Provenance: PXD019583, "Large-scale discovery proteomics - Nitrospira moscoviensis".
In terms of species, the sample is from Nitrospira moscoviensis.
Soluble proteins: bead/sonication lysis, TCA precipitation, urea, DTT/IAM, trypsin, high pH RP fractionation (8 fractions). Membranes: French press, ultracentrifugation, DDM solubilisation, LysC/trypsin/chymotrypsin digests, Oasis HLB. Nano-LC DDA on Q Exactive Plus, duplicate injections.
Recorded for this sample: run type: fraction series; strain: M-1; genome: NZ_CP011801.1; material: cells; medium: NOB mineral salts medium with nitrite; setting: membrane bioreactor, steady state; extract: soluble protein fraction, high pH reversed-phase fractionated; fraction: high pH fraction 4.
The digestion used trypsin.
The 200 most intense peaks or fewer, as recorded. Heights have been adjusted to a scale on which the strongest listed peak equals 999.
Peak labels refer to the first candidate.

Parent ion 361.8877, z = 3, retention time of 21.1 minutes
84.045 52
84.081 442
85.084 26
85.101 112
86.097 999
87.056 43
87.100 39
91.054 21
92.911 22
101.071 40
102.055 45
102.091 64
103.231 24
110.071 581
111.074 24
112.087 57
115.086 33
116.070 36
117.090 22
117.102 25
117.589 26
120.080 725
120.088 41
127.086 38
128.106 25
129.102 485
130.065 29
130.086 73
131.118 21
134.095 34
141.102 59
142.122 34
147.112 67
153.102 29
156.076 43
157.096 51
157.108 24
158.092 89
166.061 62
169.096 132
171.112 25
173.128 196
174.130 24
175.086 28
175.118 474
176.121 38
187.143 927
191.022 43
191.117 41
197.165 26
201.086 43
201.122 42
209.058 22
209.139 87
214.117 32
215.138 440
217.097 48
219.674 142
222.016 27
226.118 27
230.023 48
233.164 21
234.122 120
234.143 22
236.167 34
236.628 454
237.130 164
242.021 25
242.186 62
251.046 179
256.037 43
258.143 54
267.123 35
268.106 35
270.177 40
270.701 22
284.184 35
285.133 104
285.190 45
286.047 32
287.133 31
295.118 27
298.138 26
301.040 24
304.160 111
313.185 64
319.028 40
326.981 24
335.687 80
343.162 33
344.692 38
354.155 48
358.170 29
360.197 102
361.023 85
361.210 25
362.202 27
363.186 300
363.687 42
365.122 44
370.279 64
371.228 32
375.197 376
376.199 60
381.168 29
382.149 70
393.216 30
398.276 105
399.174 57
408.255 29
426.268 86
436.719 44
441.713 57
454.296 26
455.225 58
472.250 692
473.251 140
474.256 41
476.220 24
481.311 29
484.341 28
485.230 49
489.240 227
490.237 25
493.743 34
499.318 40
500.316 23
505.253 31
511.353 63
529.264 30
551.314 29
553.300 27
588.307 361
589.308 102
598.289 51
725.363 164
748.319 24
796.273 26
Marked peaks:
84.045: immonium E-H2O
84.081: immonium K-NH3
85.084: immonium K-NH3 isotope
86.097: immonium L/I
87.100: immonium L/I isotope
102.055: immonium E
112.087: immonium R-NH3
141.102: b3-H2O 2+
157.108: y1-H2O
158.092: y1-NH3
175.118: y1
176.121: y1 isotope
236.628: y4 2+
237.130: y4 2+ isotope
242.186: b2
285.190: int. KGV
287.133: y2-NH3
298.138: int. PAE
304.160: y2
358.170: y3-NH3
370.279: a4
371.228: int. GVLT
375.197: y3
376.199: y3 isotope
398.276: b4
455.225: y4-NH3
472.250: y4
473.251: y4 isotope
474.256: y4 2nd isotope
511.353: b5
Interpretation: LKGVLTPAER
Assignment confidence: 0.98
PTMs: none; Formula: C48H86N14O14; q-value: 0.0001; Stretches of unproven order: L1-K2, G3-V4
Another precursor seems to contribute: VNFHVENAR, 3+, precursor 362.52. Ions: b2 214.117, y3 360.197, y4 489.240, y5 588.307, y6 725.363